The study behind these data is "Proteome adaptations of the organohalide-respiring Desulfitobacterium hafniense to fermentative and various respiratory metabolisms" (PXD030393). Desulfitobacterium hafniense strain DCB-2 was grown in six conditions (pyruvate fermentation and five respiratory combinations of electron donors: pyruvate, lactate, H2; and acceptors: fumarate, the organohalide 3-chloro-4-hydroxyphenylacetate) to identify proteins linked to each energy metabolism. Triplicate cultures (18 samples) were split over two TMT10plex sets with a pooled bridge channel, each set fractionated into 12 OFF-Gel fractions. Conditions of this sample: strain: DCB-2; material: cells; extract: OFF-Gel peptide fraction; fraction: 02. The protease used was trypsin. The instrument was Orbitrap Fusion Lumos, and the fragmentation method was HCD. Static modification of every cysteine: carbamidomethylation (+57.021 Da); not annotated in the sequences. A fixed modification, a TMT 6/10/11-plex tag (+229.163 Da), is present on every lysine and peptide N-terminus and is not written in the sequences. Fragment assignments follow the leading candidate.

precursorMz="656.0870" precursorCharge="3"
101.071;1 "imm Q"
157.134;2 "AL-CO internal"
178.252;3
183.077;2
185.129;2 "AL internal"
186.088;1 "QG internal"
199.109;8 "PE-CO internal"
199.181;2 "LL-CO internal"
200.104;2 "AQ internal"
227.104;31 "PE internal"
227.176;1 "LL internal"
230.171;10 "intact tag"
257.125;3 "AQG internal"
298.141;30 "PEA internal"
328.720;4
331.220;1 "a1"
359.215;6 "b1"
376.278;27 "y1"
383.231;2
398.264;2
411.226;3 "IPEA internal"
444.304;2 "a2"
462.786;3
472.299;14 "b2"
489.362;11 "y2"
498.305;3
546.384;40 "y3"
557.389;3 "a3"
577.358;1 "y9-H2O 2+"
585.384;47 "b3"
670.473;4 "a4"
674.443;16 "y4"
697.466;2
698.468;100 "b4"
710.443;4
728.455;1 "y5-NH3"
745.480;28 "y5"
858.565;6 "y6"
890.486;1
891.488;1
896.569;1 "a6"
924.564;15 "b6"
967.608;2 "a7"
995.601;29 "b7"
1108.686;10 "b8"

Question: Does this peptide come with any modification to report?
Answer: No, there is none to report.

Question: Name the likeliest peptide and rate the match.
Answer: ELLIPEALIAQGLK
Confidence: 0.99

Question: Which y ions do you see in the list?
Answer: y1, y2, y3, y4, y5 and y6.

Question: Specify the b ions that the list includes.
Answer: b1, b2, b3, b4, b6, b7 and b8.